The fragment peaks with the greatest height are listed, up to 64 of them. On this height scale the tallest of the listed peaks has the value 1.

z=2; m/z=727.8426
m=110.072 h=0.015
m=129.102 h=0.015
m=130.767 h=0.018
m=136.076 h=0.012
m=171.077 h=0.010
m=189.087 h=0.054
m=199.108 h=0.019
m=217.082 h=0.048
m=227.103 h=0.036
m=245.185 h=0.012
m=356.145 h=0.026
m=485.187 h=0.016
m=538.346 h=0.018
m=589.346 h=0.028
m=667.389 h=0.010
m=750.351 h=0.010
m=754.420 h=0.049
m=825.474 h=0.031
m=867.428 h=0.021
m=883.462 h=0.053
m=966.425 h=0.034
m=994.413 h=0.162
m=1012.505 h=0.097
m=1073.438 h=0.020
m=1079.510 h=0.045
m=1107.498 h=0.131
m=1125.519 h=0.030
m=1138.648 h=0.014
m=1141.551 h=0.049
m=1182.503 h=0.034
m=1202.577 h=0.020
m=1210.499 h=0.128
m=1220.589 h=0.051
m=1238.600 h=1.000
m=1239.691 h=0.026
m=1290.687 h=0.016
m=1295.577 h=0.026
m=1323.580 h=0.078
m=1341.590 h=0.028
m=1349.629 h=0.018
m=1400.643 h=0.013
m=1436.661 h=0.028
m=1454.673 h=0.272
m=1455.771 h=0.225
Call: SEPEEESERHIL - confident, 99%
Modified residues: none | Chemical formula: C60H95N17O25 | Precursor error: +1.5 ppm | Share of listed intensity explained: 69% | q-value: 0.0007 | From protein: E3 ubiquitin-protein ligase RNF213 (RNF213, Q63HN8) | Residues: 1258-1269 | Measured neutral mass: 1453.671 Da | Order not shown by the fragments: S1-E2
Peak assignments: 1238.600 y10+, 1454.673 p+, 1210.499 b10+, 1012.505 y8+, 1323.580 b11+, 189.087 a2+, 883.462 y7+, 1220.589 y10-H2O+, 754.420 y6+, 1141.551 y9+, 217.082 b2+, 227.103 int. EP, 1182.503 a10+, 356.145 int. EPE, 1073.438 b9+, 199.108 int. EP-CO, 538.346 y4+, 1349.629 y11-H2O+, 485.187 int. EPEE, 110.072 immonium H, 245.185 y2+, 667.389 y5+

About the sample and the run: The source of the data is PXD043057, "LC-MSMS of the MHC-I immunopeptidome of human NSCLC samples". Taxon: Homo sapiens. Sample conditions: material: lung tumor tissue; clinical group: non-small cell lung carcinoma; extract: MHC class I immunoprecipitation (W6/32), eluted peptides. Peptides analyzed as is, no protease digest. Tandem mass spectra were obtained on orbitrap.